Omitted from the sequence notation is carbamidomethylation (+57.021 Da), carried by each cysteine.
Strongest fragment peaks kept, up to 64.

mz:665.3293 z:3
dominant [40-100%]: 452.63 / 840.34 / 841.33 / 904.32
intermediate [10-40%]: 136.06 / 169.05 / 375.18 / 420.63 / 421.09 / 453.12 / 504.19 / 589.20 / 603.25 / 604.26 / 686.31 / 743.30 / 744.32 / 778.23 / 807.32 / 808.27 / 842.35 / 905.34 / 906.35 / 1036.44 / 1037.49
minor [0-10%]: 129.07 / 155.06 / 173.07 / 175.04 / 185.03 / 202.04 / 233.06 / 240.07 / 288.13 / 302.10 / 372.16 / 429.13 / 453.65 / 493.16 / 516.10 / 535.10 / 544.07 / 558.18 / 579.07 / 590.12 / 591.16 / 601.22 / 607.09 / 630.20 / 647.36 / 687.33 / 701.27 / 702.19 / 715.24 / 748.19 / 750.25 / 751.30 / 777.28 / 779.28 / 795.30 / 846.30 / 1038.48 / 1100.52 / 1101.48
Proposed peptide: EMYNSLGVPVPGM(+15.99)VESIR
Conf.: 0.99
Modified residues: oxidation on M13 | Formula: C86H140N22O28S2 | Theoretical neutral mass: 1992.9649 Da | Intensity explained: 36% | Bond coverage: 10 of 17 | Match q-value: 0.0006 | Taxon: Trichodesmium erythraeum | Neutral mass: 1992.966 Da | Order not shown by the fragments: E1-G7, P9-V10
Annotated peaks: 136.06 Y immonium; 175.04 y1; 233.06 a2; 288.13 y2; 302.10 y5²⁺; 375.18 y3; 452.63 y8²⁺; 493.16 y9-H2O²⁺; 504.19 y4; 603.25 y5; 607.09 b5-H2O; 750.25 y6; 777.28 b7-H2O; 778.23 b7-NH3; 779.28 b7-NH3+i; 795.30 b7; 807.32 y7; 808.27 y7+i; 904.32 y8; 905.34 y8+i; 1100.52 y10

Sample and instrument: Taxon: Trichodesmium erythraeum IMS101. Recorded for this sample: strain: IMS101. Digestion protease: trypsin. What were the spectra measured on? Orbitrap Fusion. Fragment masses are of low resolution, good to about 0.5 m/z.